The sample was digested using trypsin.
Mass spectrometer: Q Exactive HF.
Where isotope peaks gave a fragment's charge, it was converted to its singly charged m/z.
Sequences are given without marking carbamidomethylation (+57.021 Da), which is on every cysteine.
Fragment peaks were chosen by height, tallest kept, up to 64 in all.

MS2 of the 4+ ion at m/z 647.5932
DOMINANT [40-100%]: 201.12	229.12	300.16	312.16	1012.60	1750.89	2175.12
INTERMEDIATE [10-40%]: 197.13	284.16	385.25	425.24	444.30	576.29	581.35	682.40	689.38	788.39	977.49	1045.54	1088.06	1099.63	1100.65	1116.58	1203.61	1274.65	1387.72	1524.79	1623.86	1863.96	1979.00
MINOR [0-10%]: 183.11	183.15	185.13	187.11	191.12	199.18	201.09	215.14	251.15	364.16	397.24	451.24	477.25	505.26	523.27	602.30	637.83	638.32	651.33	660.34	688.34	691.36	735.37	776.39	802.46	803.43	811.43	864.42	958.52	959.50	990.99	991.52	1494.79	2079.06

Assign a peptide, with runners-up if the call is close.
VEALPVDLPEHIASASFETHAVVR
Confidence: 99%

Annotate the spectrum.
1750.89  y16
2175.12  y20
300.16  b3
229.12  b2
312.16  internal PVD
201.12  a2
1274.65  y12
1979.00  y18
197.13  internal PV
1203.61  y11
682.40  y6
1045.54  y9
1524.79  y14
1863.96  y17
425.24  internal LPVD
444.30  y4
1088.06  y20++
1116.58  y10
1387.72  y13
581.35  y5
364.16  internal PEH
958.52  y8
811.43  y7
602.30  y11++
185.13  internal AL
201.09  internal EA
660.34  y18+++
651.33  internal PVDLPE
637.83  y12++
477.25  internal LPEH
523.27  y9++
251.15  internal HI

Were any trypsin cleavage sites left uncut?
It has none.

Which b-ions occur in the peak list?
b2 and b3.

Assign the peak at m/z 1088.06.
For m/z 1088.06, the assignment is y20++: the last 20 residues (PVDLPEHIASASFETHAVVR), charge 2+.